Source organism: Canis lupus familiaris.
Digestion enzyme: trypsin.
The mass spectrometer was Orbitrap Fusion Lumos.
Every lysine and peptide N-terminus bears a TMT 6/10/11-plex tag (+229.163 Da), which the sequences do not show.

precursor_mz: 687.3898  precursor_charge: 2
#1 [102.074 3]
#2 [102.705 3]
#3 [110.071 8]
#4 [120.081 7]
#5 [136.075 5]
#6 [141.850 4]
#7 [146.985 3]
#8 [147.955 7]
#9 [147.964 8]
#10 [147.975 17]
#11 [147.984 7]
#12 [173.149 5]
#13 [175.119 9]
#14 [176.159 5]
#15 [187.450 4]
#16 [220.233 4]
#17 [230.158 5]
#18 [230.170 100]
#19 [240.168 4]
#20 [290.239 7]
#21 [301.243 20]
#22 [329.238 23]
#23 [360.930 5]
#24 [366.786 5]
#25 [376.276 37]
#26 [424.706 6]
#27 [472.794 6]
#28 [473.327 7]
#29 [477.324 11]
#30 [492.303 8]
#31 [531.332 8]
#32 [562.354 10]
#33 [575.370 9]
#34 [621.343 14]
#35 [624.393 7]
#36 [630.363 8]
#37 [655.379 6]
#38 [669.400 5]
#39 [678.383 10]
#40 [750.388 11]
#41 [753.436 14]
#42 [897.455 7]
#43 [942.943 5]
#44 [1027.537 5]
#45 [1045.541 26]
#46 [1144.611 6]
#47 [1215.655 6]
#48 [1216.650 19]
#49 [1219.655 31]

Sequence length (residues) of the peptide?
7 residues.

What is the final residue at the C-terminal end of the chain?
Lysine, i.e. K.

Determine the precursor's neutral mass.
1372.765 Da, i.e. (m/z − 1.00728) × 2.

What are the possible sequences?
VYEEFTK - almost certain, 99%

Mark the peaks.
120.08 = F immonium, 136.08 = Y immonium, 230.17 = intact tag, 301.24 = a1, 329.24 = b1, 376.28 = y1, 477.32 = y2, 492.30 = b2, 621.34 = b3, 624.39 = y3, 678.38 = precursor-H2O²⁺, 750.39 = b4, 753.44 = y4, 897.46 = b5, 1027.54 = y6-H2O, 1045.54 = y6